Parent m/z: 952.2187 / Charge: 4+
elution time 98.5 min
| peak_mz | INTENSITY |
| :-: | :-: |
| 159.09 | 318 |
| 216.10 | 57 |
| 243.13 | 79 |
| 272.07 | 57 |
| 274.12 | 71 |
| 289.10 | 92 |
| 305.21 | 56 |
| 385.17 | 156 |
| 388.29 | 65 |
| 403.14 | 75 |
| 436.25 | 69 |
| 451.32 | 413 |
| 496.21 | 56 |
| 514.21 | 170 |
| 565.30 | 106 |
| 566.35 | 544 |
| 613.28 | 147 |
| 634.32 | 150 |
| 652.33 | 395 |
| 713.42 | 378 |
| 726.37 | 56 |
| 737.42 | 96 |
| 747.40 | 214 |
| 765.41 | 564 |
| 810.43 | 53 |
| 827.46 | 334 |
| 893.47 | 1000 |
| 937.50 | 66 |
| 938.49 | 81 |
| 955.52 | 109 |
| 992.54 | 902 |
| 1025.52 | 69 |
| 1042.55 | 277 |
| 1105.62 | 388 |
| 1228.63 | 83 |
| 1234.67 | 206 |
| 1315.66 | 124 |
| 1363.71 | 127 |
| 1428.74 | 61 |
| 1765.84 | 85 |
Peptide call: (+304.21)-MESIQVLEEC(+57.02)QNPTADEVLSWSQNFDK(+304.21), probability 99%
Mods: a TMTpro tag on the N-terminus, carbamidomethylation on C10 and a TMTpro tag on K27; Calculated monoisotopic mass: 3804.8472 Da; Intensity explained: 97%; Backbone bonds with an ion: 19 of 26; Species: Rattus norvegicus; Neutral mass: 3804.846 Da; Stretches of unproven order: C10-N12, P13-V18
Peaks accounted for: b5 (893.47) | b6 (992.54) | b4 (765.41) | y2 (566.35) | y1 (451.32) | b3 (652.33) | b7 (1105.62) | y3 (713.42) | y4 (827.46) | immonium W (159.09) | y6 (1042.55) | b4-H2O (747.40) | b8 (1234.67) | int PTADE (514.21) | int PTAD (385.17) | b3-H2O (634.32) | int PTADEV (613.28) | b9 (1363.71) | y8 (1315.66) | y5 (955.52) | b2 (565.30) | a4 (737.42) | int C(+57.02)Q (289.10) | b12 (1765.84) | y7 (1228.63) | y5-NH3 (938.49) | int LE (243.13) | int C(+57.02)QN (403.14) | int SW (274.12) | b1 (436.25) | y6-NH3 (1025.52) | y5-H2O (937.50) | y9 (1428.74) | int SQ (216.10) | whole tag (305.21) | y4-NH3 (810.43)

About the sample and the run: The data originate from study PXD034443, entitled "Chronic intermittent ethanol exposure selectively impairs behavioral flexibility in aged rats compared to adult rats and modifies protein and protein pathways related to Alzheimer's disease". Derived from Rattus norvegicus. Sample details: material: hippocampus; time: aged (70 weeks old at start); tmt mix: ethanol gavage and water gavage rats; fraction: 20. The protein sample was treated with trypsin for digestion. MS/MS acquired on Q Exactive HF.